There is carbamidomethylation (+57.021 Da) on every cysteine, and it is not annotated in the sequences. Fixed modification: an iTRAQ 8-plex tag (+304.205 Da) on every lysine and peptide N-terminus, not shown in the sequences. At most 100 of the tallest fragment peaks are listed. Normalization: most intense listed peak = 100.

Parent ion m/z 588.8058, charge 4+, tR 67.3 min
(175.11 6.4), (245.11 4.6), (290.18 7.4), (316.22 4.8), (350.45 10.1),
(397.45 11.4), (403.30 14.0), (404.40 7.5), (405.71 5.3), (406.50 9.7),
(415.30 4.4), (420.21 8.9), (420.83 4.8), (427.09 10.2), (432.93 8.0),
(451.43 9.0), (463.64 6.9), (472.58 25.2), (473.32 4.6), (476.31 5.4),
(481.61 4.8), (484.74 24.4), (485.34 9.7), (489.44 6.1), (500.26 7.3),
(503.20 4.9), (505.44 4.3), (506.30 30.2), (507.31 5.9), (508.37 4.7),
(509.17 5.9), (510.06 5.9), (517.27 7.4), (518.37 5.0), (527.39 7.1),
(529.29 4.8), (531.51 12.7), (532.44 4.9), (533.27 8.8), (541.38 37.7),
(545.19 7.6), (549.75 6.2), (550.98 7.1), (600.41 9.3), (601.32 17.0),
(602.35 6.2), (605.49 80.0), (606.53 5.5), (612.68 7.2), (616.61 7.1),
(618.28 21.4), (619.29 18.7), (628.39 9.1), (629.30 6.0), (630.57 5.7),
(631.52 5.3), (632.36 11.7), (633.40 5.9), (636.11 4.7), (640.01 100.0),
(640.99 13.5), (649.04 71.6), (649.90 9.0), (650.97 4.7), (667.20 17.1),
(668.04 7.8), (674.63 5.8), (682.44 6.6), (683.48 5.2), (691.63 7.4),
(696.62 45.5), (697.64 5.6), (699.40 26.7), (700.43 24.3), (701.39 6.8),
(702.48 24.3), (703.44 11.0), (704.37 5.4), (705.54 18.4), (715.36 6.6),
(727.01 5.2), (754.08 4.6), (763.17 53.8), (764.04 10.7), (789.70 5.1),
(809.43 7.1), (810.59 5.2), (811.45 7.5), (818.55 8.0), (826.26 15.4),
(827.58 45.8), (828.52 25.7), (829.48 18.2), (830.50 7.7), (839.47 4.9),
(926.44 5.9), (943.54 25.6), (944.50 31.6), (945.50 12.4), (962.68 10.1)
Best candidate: SNPVHEIQSLDE(-18.01)VTNLDR
Confidence: 0.45
Other contenders: SNPVHEIQSLDEVT(-18.01)NLDR (confidence 0.10); SNPVHEIQSLD(-18.01)EVTNLDR (confidence 0.10); another sequence or form (confidence 0.35)
The doubt is over which residue is modified.
Peak identities, assuming the first: 175.11: y1; 290.18: y2; 403.30: y3; 517.27: y4; 618.28: y5; 828.52: y7; 943.54: y8; 826.26: y14^2; 506.30: b2; 702.48: b4; 839.47: b5; 420.21: b5^2; 484.74: b6^2; 541.38: b7^2; 605.49: b8^2; 649.04: b9^2; 705.54: b10^2; 763.17: b11^2; 818.55: b12^2; 500.26: y4-17; 600.41: y5-18; 601.32: y5-17; 699.40: y6-18; 926.44: y8-17; 640.01: b9-18^2; 696.62: b10-18^2; 507.31: b2 iso1; 602.35: y5-17 iso1; 703.44: b4 iso1

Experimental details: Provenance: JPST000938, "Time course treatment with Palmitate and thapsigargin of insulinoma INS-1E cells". The sample originates from Rattus rattus. The sample: material: INS-1E insulinoma cells; strain: INS-1E. The peptides result from digestion with trypsin. Acquired on LTQ Orbitrap Velos with CID. Fragment m/z values are accurate only to about 0.5.